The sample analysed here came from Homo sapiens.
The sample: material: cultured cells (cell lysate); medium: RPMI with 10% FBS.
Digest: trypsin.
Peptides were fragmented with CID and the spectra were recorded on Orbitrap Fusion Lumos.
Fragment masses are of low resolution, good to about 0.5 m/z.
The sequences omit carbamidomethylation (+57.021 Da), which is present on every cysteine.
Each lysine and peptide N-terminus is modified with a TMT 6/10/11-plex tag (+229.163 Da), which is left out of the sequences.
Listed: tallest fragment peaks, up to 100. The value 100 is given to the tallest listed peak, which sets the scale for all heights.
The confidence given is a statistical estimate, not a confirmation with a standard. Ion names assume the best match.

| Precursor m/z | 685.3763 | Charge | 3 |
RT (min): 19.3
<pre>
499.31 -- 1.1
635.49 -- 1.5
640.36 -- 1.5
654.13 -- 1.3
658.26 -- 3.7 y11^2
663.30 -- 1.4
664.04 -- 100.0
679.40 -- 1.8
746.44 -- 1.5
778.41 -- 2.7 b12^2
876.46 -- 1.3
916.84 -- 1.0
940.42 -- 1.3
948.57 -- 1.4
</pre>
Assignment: AERPGLQNM(ox)ELAPVQR (90%)
PTMs: oxidation on M9
Molecular formula: C84[13C]4H149N26[15N]O27S
Precursor mass error: +6.3 ppm
Intensity explained: 5%
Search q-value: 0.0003
Organism: Homo sapiens
Precursor neutral mass: 2053.107 Da
Order not fixed by the main ion series: A1-G5, L6-A12, P13-R16